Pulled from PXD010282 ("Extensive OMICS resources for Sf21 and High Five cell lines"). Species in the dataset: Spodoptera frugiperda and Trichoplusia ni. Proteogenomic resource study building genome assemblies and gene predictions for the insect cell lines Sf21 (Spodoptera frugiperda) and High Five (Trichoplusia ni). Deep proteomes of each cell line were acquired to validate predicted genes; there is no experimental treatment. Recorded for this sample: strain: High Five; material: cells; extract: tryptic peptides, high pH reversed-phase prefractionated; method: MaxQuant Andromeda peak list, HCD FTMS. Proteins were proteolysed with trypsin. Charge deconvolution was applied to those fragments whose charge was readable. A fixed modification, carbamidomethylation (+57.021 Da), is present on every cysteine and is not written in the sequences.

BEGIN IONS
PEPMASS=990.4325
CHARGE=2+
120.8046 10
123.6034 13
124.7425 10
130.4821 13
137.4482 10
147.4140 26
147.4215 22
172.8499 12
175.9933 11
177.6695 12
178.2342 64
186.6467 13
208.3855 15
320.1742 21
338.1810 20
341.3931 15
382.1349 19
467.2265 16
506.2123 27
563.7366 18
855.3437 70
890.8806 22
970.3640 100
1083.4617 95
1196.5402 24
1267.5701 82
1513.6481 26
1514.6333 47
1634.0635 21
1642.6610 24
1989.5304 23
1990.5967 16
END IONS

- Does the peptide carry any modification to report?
  No, nothing to report.

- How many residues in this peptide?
  17 amino acid residues.

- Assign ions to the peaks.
  506.2123 (y4), 855.3437 (y7), 970.3640 (y8), 1083.4617 (y9), 1196.5402 (y10), 1267.5701 (y11), 1513.6481 (y13), 1642.6610 (y14), 338.1810 (b3), 467.2265 (b4), 320.1742 (b3-H2O), 382.1349 (internal HED)

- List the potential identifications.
  #1 LSHEDMALIDSFDCNGR (99%)

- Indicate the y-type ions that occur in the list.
  y4, y7, y8, y9, y10, y11, y13 and y14.